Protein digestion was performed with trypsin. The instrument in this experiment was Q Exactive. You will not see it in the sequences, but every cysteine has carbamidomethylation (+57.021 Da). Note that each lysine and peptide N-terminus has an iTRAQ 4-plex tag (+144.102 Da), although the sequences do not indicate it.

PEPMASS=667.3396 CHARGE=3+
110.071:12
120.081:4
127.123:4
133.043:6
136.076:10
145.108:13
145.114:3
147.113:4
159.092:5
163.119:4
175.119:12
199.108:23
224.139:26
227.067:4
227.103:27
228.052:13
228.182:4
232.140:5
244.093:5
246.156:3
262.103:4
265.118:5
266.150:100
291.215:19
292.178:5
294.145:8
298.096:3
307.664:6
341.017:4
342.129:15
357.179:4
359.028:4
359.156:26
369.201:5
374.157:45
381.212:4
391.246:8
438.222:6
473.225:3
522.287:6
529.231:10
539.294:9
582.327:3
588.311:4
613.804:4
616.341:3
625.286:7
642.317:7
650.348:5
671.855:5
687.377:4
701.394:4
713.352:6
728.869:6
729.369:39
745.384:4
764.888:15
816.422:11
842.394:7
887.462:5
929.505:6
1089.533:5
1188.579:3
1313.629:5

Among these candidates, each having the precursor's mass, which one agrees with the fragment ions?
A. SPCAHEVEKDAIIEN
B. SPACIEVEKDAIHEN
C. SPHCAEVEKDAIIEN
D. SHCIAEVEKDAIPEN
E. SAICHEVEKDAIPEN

Answer: D
Matched b and y fragment ions: 2 for A, 2 for B, 2 for C, 13 for D and 9 for E.

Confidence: very high
Ions assigned: b10^2 = 729.369, y3 = 359.156, b11^2 = 764.888, y3-NH3 = 342.129, whole tag = 145.108, immonium H = 110.071, b3 = 529.231, b4 = 642.317, b6 = 842.394, immonium C(cam) = 133.043, b5 = 713.352, b1 = 232.140, y2-H2O = 244.093, b2 = 369.201, b9^2 = 671.855, b3^2 = 265.118, EKDA internal = 588.311, y2 = 262.103, b5^2 = 357.179, VEKD internal = 616.341